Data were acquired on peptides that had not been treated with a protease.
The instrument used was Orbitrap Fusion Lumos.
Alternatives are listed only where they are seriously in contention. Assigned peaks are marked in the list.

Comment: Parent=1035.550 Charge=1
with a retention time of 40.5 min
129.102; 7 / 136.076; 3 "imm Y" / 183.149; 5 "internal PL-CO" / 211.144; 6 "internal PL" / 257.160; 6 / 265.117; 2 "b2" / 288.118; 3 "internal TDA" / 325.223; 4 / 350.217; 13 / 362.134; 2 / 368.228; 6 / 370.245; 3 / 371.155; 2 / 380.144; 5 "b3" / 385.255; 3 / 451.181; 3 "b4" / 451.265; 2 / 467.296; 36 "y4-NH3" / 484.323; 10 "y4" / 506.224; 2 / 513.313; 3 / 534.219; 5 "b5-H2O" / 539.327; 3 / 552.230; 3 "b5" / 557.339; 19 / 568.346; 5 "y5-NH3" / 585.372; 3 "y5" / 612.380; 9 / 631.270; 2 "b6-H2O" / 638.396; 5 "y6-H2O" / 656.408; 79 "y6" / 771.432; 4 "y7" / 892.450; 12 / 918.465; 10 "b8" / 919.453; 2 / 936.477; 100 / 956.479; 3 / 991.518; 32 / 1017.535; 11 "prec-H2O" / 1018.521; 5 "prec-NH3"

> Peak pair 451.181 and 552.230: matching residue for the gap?
The spacing of 101.049 matches threonine (T), whose residue mass is 101.048.

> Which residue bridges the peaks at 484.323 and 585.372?
The separation is 101.049, consistent with threonine (T) at residue mass 101.048.

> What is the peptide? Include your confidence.
YTDATPLRV 99%

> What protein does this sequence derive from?
ATP-dependent RNA helicase DDX51 (DDX51, Q8N8A6), residues 304 to 312.

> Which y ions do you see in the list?
y4, y5, y6 and y7.

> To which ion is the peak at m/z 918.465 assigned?
The peak at m/z 918.465 is assigned to b8, which represents the first 8 residues (YTDATPLR), charge 1+.

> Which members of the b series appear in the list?
b2, b3, b4, b5 and b8.